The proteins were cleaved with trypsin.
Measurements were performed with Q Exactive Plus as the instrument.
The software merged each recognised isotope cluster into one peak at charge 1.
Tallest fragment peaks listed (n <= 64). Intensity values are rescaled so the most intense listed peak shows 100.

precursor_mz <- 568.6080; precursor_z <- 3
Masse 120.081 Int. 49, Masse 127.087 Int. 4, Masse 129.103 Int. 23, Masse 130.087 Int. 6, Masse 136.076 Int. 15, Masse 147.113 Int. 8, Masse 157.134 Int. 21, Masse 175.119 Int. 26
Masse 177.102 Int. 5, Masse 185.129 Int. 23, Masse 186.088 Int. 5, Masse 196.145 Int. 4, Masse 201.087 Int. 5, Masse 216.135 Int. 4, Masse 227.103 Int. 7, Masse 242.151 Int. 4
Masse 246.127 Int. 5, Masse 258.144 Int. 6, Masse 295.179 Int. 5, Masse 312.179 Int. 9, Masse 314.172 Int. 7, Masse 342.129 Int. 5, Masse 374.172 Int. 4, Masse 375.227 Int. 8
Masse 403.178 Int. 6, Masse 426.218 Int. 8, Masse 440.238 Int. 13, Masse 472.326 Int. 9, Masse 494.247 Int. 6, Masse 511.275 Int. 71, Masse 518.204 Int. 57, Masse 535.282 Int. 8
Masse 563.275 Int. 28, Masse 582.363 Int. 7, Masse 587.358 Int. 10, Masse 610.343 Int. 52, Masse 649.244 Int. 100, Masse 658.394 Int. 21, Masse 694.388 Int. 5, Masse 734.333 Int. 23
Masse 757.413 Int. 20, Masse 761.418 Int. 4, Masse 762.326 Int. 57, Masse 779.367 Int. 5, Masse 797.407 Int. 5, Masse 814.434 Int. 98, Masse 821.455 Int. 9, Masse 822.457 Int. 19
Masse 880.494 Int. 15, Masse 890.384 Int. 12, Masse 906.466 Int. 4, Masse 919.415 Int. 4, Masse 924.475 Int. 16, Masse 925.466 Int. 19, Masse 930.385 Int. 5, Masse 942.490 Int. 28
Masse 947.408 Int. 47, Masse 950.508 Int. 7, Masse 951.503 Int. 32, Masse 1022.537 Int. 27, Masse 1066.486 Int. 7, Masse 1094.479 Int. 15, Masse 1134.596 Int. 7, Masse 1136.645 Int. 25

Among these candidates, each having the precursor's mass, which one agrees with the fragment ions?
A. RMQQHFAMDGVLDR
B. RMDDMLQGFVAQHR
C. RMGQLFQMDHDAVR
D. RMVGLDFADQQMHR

B, i.e. RMDDMLQGFVAQHR.

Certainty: 99%
What each peak is: 120.081 immonium F, 175.119 y1, 186.088 int QG, 242.151 int LQ, 312.179 y2, 403.178 b3, 440.238 y3, 494.247 y4-NH3, 511.275 y4, 518.204 b4, 610.343 y5, 649.244 b5, 734.333 a6, 757.413 y6, 762.326 b6, 797.407 y7-NH3, 814.434 y7, 890.384 b7, 919.415 a8, 925.466 y8-NH3, 930.385 b8-NH3, 942.490 y8, 947.408 b8, 1066.486 a9, 1094.479 b9